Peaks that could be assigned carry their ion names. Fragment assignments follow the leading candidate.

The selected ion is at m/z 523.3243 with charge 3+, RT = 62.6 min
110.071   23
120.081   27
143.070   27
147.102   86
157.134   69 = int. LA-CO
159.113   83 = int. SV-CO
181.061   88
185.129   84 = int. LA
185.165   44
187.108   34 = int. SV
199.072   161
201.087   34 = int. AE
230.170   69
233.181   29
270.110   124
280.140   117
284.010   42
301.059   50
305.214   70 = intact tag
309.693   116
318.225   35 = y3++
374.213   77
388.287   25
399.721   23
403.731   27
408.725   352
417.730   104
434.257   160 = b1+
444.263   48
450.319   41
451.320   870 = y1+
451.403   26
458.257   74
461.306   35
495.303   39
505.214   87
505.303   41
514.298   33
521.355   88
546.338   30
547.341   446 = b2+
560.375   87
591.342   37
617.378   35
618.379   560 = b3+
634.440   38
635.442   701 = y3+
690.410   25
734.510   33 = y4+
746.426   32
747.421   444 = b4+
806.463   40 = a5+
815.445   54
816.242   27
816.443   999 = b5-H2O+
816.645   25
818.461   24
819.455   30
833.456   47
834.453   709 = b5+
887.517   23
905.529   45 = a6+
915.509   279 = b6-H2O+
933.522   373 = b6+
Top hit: [TMTpro]-ELAESVIAK[TMTpro]
Confidence: 99%
Runners-up: nothing close
Mods: a TMTpro tag on the N-terminus and a TMTpro tag on K9
Calculated monoisotopic mass: 1566.9478 Da
Bonds covered: 7 of 8
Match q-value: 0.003
Organism: Homo sapiens
Precursor neutral mass: 1566.951 Da

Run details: The origin of the sample is Homo sapiens. The study asks how the H3K27M histone mutation shapes HLA class I peptide presentation in paediatric diffuse midline glioma. Patient-derived H3K27M-mutant cell lines and isogenic lines with the mutant allele knocked out were profiled by immunopeptidomics, basal and after IFN-gamma stimulation. This subset holds the untreated BT245 parental and knockout samples, each as two acetonitrile fraction pools. The sample: strain: BT245; material: cells; genotype: H3K27M mutant (parental); health: diffuse midline glioma, H3K27-altered; treatment: untreated; medium: tumour stem medium; extract: HLA class I immunoprecipitation (W6/32). The digest was prepared with trypsin. These are HCD spectra acquired on Orbitrap Exploris 480.